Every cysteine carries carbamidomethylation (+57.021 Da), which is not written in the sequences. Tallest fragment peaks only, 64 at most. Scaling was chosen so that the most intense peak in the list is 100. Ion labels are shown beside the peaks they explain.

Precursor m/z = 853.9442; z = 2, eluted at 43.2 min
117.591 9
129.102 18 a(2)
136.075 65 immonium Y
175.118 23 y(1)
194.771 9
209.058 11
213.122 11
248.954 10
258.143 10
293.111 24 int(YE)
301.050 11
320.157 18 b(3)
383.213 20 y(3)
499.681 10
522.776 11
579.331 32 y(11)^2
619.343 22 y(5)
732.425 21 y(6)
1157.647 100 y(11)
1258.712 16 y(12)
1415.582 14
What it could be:
- GVYETPGGTILHVAHR | highly likely
Theoretical neutral mass: 1705.8900 Da
Mass error: -9.5 ppm
Share of listed intensity explained: 77%
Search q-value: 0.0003
From protein: Argininosuccinate synthase (argG, A0A0K2G8A9)
Organism: Nitrospira moscoviensis

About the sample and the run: Sample species: Nitrospira moscoviensis. The peptides come from proteins digested with trypsin. Acquisition was done on Q Exactive.